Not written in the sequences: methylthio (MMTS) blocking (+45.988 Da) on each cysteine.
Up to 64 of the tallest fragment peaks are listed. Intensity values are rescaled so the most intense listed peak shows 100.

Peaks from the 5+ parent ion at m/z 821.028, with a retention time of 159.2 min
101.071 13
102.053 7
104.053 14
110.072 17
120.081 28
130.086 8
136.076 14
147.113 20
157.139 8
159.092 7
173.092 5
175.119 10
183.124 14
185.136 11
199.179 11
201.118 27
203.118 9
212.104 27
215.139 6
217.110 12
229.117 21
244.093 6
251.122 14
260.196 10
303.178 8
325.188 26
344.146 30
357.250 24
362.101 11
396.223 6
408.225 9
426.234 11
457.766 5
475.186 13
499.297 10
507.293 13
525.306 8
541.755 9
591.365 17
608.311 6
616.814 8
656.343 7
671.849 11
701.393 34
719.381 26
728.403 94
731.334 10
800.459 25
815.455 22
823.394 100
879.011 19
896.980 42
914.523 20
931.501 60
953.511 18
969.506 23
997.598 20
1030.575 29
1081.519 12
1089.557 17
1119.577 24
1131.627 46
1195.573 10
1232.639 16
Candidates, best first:
#1 IDDMLNVSGHLLSTAEVESALLGHGAVSEAAVVSHPHPLK: 90%
Modifications: none
Chemical formula: C179H290N50O58S
Calculated mass: 4100.1001 Da
Cleavages seen: 14 of 39
Protein: Propionate--CoA ligase (ACSS2, A0A8V0ZV64)
Species: Gallus gallus
Identified fragments: {"y(1)": 147.113, "y(2)": 260.196, "y(3)": 357.250, "y(5)": 591.365, "y(7)": 815.455, "y(7)++": 408.225, "y(8)": 914.523, "y(8)++": 457.766, "y(9)++": 507.293, "y(18)++": 896.980, "y(19)++": 953.511, "y(29)+++": 969.506, "b(2)": 229.117, "b(3)": 344.146, "b(4)": 475.186, "b(10)++": 541.755, "b(11)": 1195.573, "y(1)-NH3": 130.086, "b(21)-H2O++": 1089.557, "int. DDM": 362.101, "imm(M)": 104.053, "imm(H)": 110.072}

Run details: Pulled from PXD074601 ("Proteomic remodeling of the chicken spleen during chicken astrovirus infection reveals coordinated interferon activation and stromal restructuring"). Sample origin: Gallus gallus. Experimental condition: strain: specific-pathogen-free White Leghorn; material: spleen; time: 4 days post-infection. Proteolysis was carried out with trypsin. MS/MS acquired on Q Exactive.